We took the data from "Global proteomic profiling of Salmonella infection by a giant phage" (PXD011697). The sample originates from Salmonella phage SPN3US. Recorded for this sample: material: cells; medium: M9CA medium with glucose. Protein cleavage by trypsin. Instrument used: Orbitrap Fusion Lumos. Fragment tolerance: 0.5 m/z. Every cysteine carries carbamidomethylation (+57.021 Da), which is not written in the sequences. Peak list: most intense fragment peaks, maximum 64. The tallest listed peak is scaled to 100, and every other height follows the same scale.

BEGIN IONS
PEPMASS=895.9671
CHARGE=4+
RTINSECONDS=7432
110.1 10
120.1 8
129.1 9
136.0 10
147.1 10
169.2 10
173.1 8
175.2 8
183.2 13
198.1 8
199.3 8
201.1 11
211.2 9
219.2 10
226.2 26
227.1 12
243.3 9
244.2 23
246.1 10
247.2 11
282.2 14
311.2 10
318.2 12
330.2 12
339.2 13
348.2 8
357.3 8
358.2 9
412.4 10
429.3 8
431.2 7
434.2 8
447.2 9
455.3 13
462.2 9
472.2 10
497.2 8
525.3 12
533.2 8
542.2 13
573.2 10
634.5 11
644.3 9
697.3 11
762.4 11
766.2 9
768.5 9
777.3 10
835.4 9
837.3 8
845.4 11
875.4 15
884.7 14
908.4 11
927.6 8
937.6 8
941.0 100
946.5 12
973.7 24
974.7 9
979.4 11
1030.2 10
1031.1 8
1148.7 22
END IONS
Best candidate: VTVM(+15.99)ASGVPAGLGEPVFDRLDADIAHALMSINAVK
Assignment confidence: high
Theoretical neutral mass: 3579.8429 Da
Error: -1.0 ppm
Explained intensity: 40%
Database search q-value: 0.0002
Neutral mass: 3579.839 Da
Labelled peaks: imm(H) at 110.1 | imm(F) at 120.1 | y1-H2O at 129.1 | y1 at 147.1 | a2 at 173.1 | b2-H2O at 183.2 | b2 at 201.1 | y2 at 246.1 | b3-H2O at 282.2 | b4-H2O at 429.3 | y4 at 431.2 | b4 at 447.2 | y10++ at 542.2 | b7-H2O at 644.3 | y7 at 762.4 | y21+++ at 766.2 | y8 at 875.4 | y27+++ at 941.0 | y9 at 946.5 | y21++ or b23-H2O++ at 1148.7